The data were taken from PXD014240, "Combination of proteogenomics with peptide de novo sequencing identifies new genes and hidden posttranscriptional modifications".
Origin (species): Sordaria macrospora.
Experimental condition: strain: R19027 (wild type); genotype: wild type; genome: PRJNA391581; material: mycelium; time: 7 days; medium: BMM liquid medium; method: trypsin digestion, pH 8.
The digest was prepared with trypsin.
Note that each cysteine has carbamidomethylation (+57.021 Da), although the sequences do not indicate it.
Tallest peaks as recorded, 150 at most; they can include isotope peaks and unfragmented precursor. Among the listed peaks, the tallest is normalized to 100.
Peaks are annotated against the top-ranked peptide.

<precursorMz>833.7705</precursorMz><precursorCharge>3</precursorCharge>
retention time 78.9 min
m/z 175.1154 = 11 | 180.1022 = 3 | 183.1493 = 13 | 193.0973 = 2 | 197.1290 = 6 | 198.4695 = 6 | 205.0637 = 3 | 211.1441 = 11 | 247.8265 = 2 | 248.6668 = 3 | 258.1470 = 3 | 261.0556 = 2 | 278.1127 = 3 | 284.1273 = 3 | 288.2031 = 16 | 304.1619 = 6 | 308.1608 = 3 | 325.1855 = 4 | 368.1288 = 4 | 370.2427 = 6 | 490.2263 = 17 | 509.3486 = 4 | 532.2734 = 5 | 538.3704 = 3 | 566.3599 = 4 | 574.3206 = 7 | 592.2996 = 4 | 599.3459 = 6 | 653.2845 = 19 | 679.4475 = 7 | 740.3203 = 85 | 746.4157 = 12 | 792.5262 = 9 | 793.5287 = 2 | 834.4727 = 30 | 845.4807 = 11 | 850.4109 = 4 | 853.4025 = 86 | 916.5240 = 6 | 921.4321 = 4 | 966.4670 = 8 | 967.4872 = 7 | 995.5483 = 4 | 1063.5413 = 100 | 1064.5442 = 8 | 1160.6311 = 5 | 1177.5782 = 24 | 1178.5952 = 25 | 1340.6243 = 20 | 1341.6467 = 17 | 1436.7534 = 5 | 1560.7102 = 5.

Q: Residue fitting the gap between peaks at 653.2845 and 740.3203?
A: The step is 87.0358; serine (S) has residue mass 87.0320 and matches it.

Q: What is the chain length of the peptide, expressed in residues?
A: Residue count: 22.

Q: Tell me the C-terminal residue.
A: It is arginine (R).

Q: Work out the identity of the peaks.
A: 175.1154 (y1), 304.1619 (y2), 490.2263 (y4), 653.2845 (y5), 740.3203 (y6), 853.4025 (y7), 966.4670 (y8), 1063.5413 (y9), 532.2734 (y9++), 1177.5782 (y10), 1340.6243 (y11), 1560.7102 (y13), 967.4872 (y16++), 370.2427 (b4), 566.3599 (b6), 679.4475 (b7), 792.5262 (b8), 1436.7534 (b13), 538.3704 (a6), 183.1493 (PL-CO internal), 197.1290 (PV internal), 205.0637 (M(ox)G internal), 211.1441 (PL internal), 278.1127 (YN internal), 325.1855 (NPL internal), 368.1288 (M(ox)GY internal), 574.3206 (PLLSY internal), 793.5287 (b8 isotope), 1064.5442 (y9 isotope)

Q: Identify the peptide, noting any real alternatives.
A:
- GLKAPVLLM(ox)GYYNPLLSYGEER, 99%

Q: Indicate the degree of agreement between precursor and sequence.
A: The calculated m/z comes out at 833.7699, for an error of +0.7 ppm.

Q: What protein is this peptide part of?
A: Tryptophan synthase (SMACR_08139, A0A8S8ZDN7), residues 92 to 113.

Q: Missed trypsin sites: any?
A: It contains 1, located after K3.